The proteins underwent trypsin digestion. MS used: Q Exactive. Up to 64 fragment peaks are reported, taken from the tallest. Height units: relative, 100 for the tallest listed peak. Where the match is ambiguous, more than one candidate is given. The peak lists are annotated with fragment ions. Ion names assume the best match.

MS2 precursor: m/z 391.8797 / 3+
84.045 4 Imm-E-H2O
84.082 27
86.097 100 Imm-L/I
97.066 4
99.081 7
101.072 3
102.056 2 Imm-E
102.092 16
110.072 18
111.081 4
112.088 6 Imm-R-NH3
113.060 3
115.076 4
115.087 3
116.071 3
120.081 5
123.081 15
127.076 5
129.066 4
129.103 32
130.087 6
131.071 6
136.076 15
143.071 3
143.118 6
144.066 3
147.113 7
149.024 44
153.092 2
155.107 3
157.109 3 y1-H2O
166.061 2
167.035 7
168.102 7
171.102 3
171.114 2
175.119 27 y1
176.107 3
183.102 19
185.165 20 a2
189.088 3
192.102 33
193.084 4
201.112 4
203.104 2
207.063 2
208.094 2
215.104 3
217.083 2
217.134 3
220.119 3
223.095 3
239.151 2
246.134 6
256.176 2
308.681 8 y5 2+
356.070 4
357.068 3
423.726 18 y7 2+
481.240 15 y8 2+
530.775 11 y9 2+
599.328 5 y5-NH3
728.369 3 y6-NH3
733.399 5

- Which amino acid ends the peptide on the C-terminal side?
  Arginine [R].

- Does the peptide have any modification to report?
  No.

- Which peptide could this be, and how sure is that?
  IVDTEGRVER, probability 0.99

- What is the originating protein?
  Large ribosomal subunit protein bL31 (rpmE, A0A0K2G8I7), residues 49 to 58.